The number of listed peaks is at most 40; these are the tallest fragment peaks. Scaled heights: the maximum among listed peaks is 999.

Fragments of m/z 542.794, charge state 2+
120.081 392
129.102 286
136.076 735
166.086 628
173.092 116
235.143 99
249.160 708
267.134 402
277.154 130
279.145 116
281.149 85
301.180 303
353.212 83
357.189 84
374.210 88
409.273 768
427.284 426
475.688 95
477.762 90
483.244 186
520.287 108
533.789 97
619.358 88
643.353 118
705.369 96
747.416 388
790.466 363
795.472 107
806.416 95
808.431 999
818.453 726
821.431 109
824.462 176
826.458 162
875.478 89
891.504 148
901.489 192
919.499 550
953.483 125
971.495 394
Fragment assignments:
* 166.09 = y1 +F
* 267.13 = y2 +T
* 808.43 = y7
* 971.50 = y8 +Y
* 277.15 = b2 +LY
* 520.29 = b4 +SR
* 619.36 = b5 +V
* 747.42 = b6 +Q
* 374.21 = b6(2+)
* 818.45 = b7 +A
* 919.50 = b8 +T
* 953.48 = y8-H2O
* 301.18 = b5-H2O(2+)
* 901.49 = b8-H2O
* 249.16 = a2
* 891.50 = a8
* 533.79 = parent-H2O(2+)
* 173.09 = AT internal
* 120.08 = F immonium
* 136.08 = Y immonium
First choice: LYSRVQATF (high, 99%)
Mods: none
Formula: C50H77N13O14
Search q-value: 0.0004
Protein match: F-box only protein 31 (FBXO31, Q5XUX0)
Organism: Homo sapiens
Neutral mass: 1083.573 Da

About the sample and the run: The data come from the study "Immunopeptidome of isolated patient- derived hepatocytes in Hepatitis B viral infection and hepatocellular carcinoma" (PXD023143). The sample was sourced from Homo sapiens. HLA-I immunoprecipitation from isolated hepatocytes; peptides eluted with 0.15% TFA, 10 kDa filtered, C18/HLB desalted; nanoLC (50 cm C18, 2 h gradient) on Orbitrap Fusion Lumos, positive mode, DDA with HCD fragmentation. Experimental condition: extract: HLA-I bound peptides (immunoprecipitation). Enzyme field: none; sample not digested. How were the spectra acquired? On Orbitrap Fusion Lumos, using HCD.